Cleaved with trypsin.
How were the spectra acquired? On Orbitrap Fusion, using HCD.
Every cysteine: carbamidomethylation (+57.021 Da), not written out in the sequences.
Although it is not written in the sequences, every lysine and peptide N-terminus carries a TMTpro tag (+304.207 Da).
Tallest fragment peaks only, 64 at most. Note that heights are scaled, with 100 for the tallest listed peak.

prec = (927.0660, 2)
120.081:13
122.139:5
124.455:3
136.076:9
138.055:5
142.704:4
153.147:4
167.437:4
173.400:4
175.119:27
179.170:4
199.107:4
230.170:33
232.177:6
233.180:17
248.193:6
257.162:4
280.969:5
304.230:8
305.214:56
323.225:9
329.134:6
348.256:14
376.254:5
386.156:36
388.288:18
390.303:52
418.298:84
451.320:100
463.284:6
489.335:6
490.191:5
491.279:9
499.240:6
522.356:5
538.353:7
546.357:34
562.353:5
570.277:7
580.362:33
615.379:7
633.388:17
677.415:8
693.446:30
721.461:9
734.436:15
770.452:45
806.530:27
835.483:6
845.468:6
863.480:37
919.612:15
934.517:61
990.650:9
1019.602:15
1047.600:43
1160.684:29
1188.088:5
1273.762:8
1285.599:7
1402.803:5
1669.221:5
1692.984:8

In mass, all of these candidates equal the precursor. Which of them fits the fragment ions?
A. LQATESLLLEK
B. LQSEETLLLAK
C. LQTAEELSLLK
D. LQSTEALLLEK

LQSTEALLLEK, choice D.

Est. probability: 99%
Annotated peaks: [(451.320, "y_1"), (418.298, "b_1"), (934.517, "b_6"), (305.214, "cleaved tag"), (390.303, "a_1"), (1047.600, "b_7"), (863.480, "b_5"), (546.357, "b_2"), (580.362, "y_2"), (693.446, "y_3"), (1160.684, "b_8"), (806.530, "y_4"), (633.388, "b_3"), (1019.602, "a_7"), (734.436, "b_4"), (919.612, "y_5"), (990.650, "y_6"), (1273.762, "b_9"), (615.379, "b_3-H2O"), (835.483, "a_5"), (845.468, "b_5-H2O"), (1402.803, "b_10"), (562.353, "y_2-H2O")]